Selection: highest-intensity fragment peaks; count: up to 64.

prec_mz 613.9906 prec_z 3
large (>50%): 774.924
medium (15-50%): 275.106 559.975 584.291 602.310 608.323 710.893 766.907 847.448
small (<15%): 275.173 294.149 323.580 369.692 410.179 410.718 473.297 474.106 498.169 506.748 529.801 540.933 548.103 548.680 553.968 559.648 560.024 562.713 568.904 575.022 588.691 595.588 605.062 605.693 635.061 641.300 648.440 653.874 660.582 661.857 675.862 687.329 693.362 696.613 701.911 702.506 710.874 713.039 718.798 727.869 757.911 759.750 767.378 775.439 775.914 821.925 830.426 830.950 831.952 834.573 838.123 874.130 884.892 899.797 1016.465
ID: YQQDLDRELYKLKQ (0.90)
PTMs: none
Chemical formula: C82H130N22O26
Calculated mass: 1838.9527 Da
Precursor error: -1.5 ppm
Bonds covered: 4 of 13
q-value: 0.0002
Observed mass: 1838.950 Da
Fragment annotation: {"275.106": "b2-NH3", "275.173": "y2", "608.323": "p-NH3+++", "710.893": "y11++", "774.924": "y12++", "830.426": "y13-NH3++", "847.448": "b13++"}

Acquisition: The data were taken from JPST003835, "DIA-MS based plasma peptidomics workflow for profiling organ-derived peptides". The sample was obtained from Mus musculus. Conditions of this sample: material: liver; extract: endogenous peptide extract. Protease treatment was omitted before the peptides were measured. Mass spectrometer used: timsTOF HT.